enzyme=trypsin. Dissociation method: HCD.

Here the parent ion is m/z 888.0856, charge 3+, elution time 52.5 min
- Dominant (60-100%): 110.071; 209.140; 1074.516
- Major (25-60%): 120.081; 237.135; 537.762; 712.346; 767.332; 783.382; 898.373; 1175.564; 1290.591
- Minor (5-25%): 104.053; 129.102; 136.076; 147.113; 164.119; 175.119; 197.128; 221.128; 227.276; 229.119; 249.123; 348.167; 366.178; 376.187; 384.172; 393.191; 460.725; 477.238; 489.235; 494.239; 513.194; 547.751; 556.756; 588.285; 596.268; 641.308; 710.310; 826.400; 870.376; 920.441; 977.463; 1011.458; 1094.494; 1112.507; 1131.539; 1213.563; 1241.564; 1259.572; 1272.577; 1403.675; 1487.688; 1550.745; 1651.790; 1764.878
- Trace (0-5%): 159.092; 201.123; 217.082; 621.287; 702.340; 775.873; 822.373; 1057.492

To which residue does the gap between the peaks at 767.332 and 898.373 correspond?
Gap: 131.041 | Match: methionine (M) | Residue mass: 131.040

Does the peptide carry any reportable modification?
No, nothing to report.

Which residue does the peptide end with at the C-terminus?
Arginine, symbol R.

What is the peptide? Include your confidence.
{"HVETENGMITFLDTPGHAAFTSMR": 0.99}

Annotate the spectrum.
104.053 (imm(M)), 110.071 (imm(H)), 120.081 (imm(F)), 175.119 (y(1)), 201.123 (internal-VE-28), 209.140 (a(2)), 217.082 (internal-DT), 221.128 (internal-TF-28), 229.119 (internal-VE), 237.135 (b(2)), 249.123 (internal-TF), 348.167 (b(3)-18), 366.178 (b(3)), 376.187 (internal-FLD), 384.172 (b(7)(2+)), 393.191 (y(3)), 460.725 (y(8)(2+)), 477.238 (internal-TFLD), 489.235 (y(9)(2+)), 494.239 (y(4)), 537.762 (y(10)(2+)), 547.751 (b(10)-18(2+)), 556.756 (b(10)(2+)), 588.285 (y(11)(2+)), 596.268 (b(5)), 621.287 (b(11)-18(2+)), 641.308 (y(5)), 702.340 (y(13)(2+)), 710.310 (b(6)), 712.346 (y(6)), 767.332 (b(7)), 775.873 (y(14)(2+)), 783.382 (y(7)), 826.400 (y(15)(2+)), 870.376 (a(8)), 898.373 (b(8)), 920.441 (y(8)), 977.463 (y(9)), 1011.458 (b(9)), 1057.492 (y(10)-17), 1074.516 (y(10)), 1094.494 (b(10)-18), 1112.507 (b(10)), 1175.564 (y(11)), 1213.563 (y(22)(2+)), 1241.564 (b(11)-18), 1259.572 (b(11)), 1272.577 (y(12)-18), 1290.591 (y(12)), 1403.675 (y(13)), 1487.688 (b(13)), 1550.745 (y(14)), 1651.790 (y(15)), 1764.878 (y(16))

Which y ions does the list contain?
y1, y3, y4, y5, y6, y7, y8, y9, y10, y11, y12, y13, y14, y15, y16 and y22.

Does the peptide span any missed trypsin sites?
No, none.

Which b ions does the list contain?
b2, b3, b5, b6, b7, b8, b9, b10, b11 and b13.